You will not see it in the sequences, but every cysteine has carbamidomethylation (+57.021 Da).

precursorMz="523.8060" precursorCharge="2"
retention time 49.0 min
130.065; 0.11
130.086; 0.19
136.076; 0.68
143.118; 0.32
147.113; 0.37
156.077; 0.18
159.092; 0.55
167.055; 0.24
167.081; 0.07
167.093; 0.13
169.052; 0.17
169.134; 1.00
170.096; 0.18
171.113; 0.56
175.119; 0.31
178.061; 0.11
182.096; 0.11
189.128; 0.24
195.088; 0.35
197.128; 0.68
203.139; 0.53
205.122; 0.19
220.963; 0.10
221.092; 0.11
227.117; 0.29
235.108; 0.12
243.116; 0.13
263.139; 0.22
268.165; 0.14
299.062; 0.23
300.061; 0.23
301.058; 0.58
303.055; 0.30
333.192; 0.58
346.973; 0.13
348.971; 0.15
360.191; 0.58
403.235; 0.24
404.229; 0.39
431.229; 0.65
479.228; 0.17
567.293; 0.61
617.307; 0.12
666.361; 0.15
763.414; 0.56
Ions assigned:
mz,ion
147.113,y1+ +K
333.192,y2+ +W
404.229,y3+ +A
567.293,y4+ +Y
666.361,y5+ +V
763.414,y6+ +P
171.113,b2+ +IG
130.086,y1-NH3+
143.118,a2+
268.165,internal-GIP
360.191,internal-PVY
431.229,internal-PVYA
617.307,internal-PVYAW
136.076,imm Y
159.092,imm W
Likeliest peptide: IGIPVYAWK (99%)
Modifications: none | Formula: C53H79N11O11 | Theoretical neutral mass: 1045.5961 Da | Explained intensity: 46% | Bonds covered: 7 of 8 | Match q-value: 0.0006 | Observed mass: 1045.597 Da | Residues whose order the peaks leave open: I1-G2

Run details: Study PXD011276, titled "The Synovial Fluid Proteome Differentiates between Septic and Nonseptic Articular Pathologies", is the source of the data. This sample is of Equus caballus origin. Experimental condition: material: synovial fluid; health: healthy; collection: post mortem, abattoir; extract: ProteoMiner low-abundance protein enrichment, on-bead tryptic digest. The protease used was trypsin. Instrument of acquisition: Q Exactive.